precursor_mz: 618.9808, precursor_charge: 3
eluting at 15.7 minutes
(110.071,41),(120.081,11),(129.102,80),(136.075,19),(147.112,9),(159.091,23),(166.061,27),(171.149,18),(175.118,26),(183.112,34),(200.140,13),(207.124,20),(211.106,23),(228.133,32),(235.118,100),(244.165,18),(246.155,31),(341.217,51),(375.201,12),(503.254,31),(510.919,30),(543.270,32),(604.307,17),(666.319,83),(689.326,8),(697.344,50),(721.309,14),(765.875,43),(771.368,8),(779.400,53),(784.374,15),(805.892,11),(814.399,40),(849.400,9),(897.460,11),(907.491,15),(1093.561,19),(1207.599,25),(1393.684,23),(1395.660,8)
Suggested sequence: LNPHWNGEKLYQEAR
Est. probability: 99%
PTMs: none
Calculated mass: 1853.9173 Da
Matched intensity: 72%
Backbone bonds with an ion: 12 of 14
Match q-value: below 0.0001
Measured neutral mass: 1853.921 Da
Residues whose order the peaks leave open: L1-N2, G7-E8
Ions assigned: y(1) +R 175.12, y(2) +A 246.16, y(3) +E 375.20, y(4) +Q 503.25, y(5) +Y 666.32, y(6) +L 779.40, y(7) +K 907.49, y(9) +GE 1093.56, y(10) +N 1207.60, y(10)^2 604.31, y(11) +W 1393.68, y(11)^2 697.34, y(12)^2 +H 765.88, y(12)^3 510.92, y(13)^2 +P 814.40, y(13)^3 543.27, b(2) +LN 228.13, y(13)-NH3^2 805.89, b(2)-NH3 211.11, a(2) 200.14, internal PH-CO 207.12, internal PH 235.12, imm(H) 110.07, imm(Y) 136.08, imm(W) 159.09

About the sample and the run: Digested with trypsin. Measured on Orbitrap Exploris 480.